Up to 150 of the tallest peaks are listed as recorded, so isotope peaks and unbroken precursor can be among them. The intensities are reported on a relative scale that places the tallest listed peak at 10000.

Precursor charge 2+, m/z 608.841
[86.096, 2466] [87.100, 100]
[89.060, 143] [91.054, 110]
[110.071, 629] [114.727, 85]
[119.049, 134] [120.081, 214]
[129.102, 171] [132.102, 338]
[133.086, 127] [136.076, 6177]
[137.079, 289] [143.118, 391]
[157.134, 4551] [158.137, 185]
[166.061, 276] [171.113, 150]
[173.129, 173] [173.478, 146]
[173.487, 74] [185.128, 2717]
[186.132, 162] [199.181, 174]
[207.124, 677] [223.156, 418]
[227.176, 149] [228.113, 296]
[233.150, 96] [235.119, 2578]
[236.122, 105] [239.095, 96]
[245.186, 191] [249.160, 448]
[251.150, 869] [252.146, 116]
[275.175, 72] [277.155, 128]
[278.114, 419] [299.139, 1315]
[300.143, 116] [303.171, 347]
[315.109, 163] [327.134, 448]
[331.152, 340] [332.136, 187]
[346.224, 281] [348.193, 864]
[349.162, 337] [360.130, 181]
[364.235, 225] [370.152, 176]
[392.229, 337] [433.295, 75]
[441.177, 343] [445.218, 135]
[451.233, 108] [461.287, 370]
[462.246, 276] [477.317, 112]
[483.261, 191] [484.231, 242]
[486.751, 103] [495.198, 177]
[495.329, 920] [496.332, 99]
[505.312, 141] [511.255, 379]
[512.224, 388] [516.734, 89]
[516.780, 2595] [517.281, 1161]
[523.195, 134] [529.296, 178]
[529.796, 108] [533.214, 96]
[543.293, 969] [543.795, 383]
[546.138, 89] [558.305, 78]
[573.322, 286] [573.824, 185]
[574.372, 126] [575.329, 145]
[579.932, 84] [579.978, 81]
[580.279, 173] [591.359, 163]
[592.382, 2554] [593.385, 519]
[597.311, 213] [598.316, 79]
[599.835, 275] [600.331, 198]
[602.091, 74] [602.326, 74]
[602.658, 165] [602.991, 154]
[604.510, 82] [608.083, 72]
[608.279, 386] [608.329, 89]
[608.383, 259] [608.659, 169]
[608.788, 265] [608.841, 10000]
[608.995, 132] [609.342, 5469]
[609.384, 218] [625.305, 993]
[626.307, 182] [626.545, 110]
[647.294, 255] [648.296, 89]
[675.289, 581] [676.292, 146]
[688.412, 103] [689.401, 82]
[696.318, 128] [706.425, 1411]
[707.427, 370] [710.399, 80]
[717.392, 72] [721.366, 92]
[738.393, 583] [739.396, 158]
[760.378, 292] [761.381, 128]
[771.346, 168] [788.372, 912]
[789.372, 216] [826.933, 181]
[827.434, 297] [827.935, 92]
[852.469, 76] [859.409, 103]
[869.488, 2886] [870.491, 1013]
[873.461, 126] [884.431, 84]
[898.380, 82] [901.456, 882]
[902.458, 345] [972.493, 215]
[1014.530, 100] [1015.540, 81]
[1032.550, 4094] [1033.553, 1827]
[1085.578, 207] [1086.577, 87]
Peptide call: ALYYNPHLLL
Conf.: 99%
Modified residues: none
Formula: C60H89N13O14
Calculated monoisotopic mass: 1215.6652 Da
Precursor neutral mass: 1215.667 Da
Residues whose order the peaks leave open: none
Ions assigned: 86.096 L/I immonium | 87.100 L/I immonium M+1 | 110.071 H immonium | 132.102 y(1) | 136.076 Y immonium | 137.079 Y immonium M+1 | 157.134 a(2) | 158.137 a(2) M+1 | 185.128 b(2) | 186.132 b(2) M+1 | 207.124 PH-CO internal | 223.156 HL-CO internal | 227.176 y(2)-H2O | 235.119 PH internal | 236.122 PH internal M+1 | 245.186 y(2) | 249.160 LY-CO internal | 251.150 HL internal | 277.155 LY internal | 278.114 YN internal | 299.139 YY-CO internal | 300.143 YY-CO internal M+1 | 327.134 YY internal | 348.193 b(3) | 349.162 NPH internal | 364.235 HLL internal | 441.177 YYN internal | 461.287 PHLL internal | 462.246 NPHL internal | 477.317 y(4)-H2O | 483.261 a(4) | 486.751 b(8)(2+) | 495.329 y(4) | 496.332 y(4) M+1 | 511.255 b(4) | 512.224 YNPH internal | 516.780 y(8)(2+) | 517.281 y(8)(2+) M+1 | 543.293 b(9)(2+) | 543.795 b(9)(2+) M+1 | 573.322 y(9)(2+) | 573.824 y(9)(2+) M+1 | 592.382 y(5) | 593.385 y(5) M+1 | 599.835 precursor-H2O(2+) | 600.331 precursor-H2O(2+) M+1 | 608.841 precursor(2+) | 609.342 precursor(2+) M+1 | 625.305 b(5) | 626.307 b(5) M+1 | 689.401 y(6)-NH3 | 706.425 y(6) | 707.427 y(6) M+1 | 852.469 y(7)-NH3 | 859.409 b(7) | 869.488 y(7) | 870.491 y(7) M+1 | 972.493 b(8) | 1032.550 y(8) | 1033.553 y(8) M+1 | 1085.578 b(9) | 1086.577 b(9) M+1

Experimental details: Sample species: Homo sapiens. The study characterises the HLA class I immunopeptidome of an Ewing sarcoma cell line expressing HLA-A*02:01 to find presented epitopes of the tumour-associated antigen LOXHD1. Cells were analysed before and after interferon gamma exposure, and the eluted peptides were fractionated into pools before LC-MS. The sample: run type: fraction series; strain: SK-N-MC expressing HLA-A*02:01; material: cells; health: Ewing sarcoma; treatment: interferon gamma; dose: 100 IU/mL; time: 24 h; extract: HLA class I peptides (bb7.2 immunoprecipitation); fraction: 2. No protease was added before measurement. Mass spectrometer: Orbitrap Fusion. Fragmentation method: HCD.